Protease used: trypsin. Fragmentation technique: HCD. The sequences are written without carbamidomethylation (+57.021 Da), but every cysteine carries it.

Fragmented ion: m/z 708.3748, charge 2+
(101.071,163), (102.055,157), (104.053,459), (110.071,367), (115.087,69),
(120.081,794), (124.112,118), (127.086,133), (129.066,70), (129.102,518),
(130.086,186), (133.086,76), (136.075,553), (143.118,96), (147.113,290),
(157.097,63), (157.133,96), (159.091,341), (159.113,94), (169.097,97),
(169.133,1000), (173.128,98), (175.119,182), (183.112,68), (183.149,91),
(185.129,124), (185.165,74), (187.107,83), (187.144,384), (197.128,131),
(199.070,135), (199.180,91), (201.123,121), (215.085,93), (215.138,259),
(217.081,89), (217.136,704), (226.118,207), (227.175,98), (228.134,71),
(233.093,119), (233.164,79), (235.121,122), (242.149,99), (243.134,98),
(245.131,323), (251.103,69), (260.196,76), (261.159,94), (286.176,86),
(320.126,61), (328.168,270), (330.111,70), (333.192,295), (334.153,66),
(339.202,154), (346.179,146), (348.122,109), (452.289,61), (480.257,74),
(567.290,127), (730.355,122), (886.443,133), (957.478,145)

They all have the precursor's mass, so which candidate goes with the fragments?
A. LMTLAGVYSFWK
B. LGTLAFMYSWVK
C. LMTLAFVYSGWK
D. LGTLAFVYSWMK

Choice A (LMTLAGVYSFWK).

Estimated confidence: 0.99
Assigned peaks: [(120.081, "imm(F)"), (217.136, "a2"), (136.075, "imm(Y)"), (129.102, "y1-H2O"), (104.053, "imm(M)"), (187.144, "TL-CO internal"), (159.091, "imm(W)"), (245.131, "b2"), (333.192, "y2"), (147.113, "y1"), (328.168, "b3-H2O"), (215.138, "TL internal"), (130.086, "y1-NH3"), (101.071, "AG-CO internal"), (346.179, "b3"), (957.478, "y8"), (886.443, "y7"), (197.128, "TL-H2O internal"), (567.290, "y4"), (185.129, "LA internal"), (730.355, "y5"), (233.093, "MT internal"), (242.149, "LAG internal"), (157.133, "LA-CO internal"), (215.085, "MT-H2O internal"), (286.176, "TLA internal"), (480.257, "y3"), (228.134, "AGV internal"), (129.066, "AG internal"), (251.103, "YS internal"), (334.153, "FW internal"), (157.097, "GV internal")]